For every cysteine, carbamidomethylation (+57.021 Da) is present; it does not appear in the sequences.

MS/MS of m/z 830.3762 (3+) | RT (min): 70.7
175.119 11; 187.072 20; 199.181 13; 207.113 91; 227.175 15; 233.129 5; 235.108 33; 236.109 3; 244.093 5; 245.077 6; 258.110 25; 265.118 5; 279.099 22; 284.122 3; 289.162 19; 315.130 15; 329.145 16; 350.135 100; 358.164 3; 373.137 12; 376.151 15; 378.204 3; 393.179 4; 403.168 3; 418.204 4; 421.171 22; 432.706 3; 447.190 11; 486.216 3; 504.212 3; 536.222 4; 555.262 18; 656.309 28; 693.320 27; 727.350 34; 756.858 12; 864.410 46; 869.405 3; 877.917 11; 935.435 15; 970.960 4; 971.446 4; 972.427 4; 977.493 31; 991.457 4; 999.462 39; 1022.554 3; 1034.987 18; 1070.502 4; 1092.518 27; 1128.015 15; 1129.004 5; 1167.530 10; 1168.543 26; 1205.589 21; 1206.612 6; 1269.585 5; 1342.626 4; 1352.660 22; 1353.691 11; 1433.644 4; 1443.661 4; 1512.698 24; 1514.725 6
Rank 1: AYDAAGADEICFLDIHATHENR 0.99
PTMs: only the fixed ones; Formula: C106H157N31O37S; Mass error: -0.4 ppm; Intensity explained: 77%; Bonds covered: 19 of 21; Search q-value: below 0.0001; Protein's organism: Paracoccus denitrificans; Order taken from the database: A1-Y2, E9-I10
Assignments: y1 at 175.119, int. DA at 187.072, a2 at 207.113, b2 at 235.108, int. EN at 244.093, int. DE at 245.077, int. DAA at 258.110, int. YD at 279.099, y2 at 289.162, int. DAAG at 315.130, b3 at 350.135, int. DEI at 358.164, int. GADE at 373.137, a4 at 393.179, b4-H2O at 403.168, y3 at 418.204, b4 at 421.171, y7++ at 432.706, y4 at 555.262, y5 at 656.309, y6 at 727.350, y12++ at 756.858, y7 at 864.410, y14-NH3++ at 869.405, y14++ at 877.917, y15++ at 935.435, y16++ at 970.960, y8 at 977.493, y17++ at 999.462, y18++ at 1034.987, y19++ at 1070.502, y9 at 1092.518, y20++ at 1128.015, y10 at 1205.589, y11 at 1352.660, y12 at 1512.698

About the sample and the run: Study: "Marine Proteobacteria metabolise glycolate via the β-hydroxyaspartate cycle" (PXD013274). Source species: Paracoccus denitrificans PD1222. Sample conditions: strain: PD1222; material: cells; time: mid-exponential phase; extract: SDS lysate, tryptic peptides (SP3). Digestion was done with trypsin. These spectra were measured on Q Exactive.